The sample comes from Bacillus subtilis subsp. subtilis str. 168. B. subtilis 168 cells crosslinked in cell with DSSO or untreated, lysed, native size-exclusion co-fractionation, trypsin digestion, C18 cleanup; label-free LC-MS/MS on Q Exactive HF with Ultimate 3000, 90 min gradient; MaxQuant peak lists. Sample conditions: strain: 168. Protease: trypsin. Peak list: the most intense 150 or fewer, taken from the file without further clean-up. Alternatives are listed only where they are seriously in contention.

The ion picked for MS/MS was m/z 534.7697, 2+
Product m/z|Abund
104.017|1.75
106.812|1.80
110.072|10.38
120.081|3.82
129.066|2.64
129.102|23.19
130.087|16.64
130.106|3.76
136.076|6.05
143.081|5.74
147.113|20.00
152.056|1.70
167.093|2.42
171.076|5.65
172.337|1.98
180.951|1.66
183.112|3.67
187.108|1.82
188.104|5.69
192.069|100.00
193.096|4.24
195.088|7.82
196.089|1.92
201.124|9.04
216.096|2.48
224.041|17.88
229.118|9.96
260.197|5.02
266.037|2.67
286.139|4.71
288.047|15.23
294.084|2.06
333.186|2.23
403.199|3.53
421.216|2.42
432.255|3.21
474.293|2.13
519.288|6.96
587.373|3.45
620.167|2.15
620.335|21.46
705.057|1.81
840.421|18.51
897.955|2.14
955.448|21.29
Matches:
* IDGYTSVGTR	secure
Modifications: none
Matched intensity: 26%
Backbone bonds with an ion: 7 of 9
From protein: Putative ABC transporter substrate-binding lipoprotein YhfQ (yhfQ, C0SP94)
Position in protein: 91-100
Organism: Bacillus subtilis
Residues whose order the peaks leave open: G8-R10
Fragment assignments: y(3) = 333.186; y(4) = 432.255; y(5) = 519.288; y(6) = 620.335; y(8) = 840.421; y(9) = 955.448; b(2) = 229.118; b(3) = 286.139; a(2) = 201.124; immonium Y = 136.076